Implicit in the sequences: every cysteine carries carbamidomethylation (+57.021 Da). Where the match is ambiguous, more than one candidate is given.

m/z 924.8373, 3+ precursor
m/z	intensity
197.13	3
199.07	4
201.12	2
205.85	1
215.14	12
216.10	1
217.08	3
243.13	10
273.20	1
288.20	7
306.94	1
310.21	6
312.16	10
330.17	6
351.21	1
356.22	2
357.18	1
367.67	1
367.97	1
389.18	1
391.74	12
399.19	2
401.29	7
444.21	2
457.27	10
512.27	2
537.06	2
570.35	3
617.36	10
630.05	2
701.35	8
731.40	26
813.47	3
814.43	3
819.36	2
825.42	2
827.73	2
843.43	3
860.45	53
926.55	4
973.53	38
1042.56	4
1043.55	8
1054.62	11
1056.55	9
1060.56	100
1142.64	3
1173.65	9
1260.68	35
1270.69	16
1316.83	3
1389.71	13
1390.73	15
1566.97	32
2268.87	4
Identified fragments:
m/z 197.13: b2-H2O
m/z 199.07: SE-H2O internal
m/z 201.12: SL internal
m/z 215.14: b2
m/z 216.10: QS internal
m/z 217.08: SE internal
m/z 243.13: LE internal
m/z 288.20: y2
m/z 310.21: b3-H2O
m/z 312.16: SEI-H2O internal
m/z 330.17: SEI internal
m/z 356.22: LEI internal
m/z 357.18: DLQ internal
m/z 401.29: y3
m/z 444.21: DLQS internal
m/z 457.27: b4
m/z 570.35: b5
m/z 617.36: y5
m/z 731.40: y6
m/z 813.47: b7
m/z 843.43: y7-NH3
m/z 860.45: y7
m/z 926.55: b8
m/z 973.53: y8
m/z 1042.56: y9-H2O
m/z 1043.55: y9-NH3
m/z 1054.62: b9
m/z 1060.56: y9
m/z 1173.65: y10
m/z 1260.68: y11
m/z 1270.69: b11
m/z 1389.71: y12
Candidate: LTLEIKDLQSEIESLSLENSELIR (99%)
Calculated mass: 2771.4804 Da
Error: +3.5 ppm
Intensity explained: 79%
Cleavages seen: 17 of 23
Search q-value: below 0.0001
Precursor neutral mass: 2771.490 Da

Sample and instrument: Derived from Schistosoma mansoni. Experimental condition: material: esophageal fragment; time: adult, 45 days after mouse infection. The protein sample was treated with trypsin for digestion.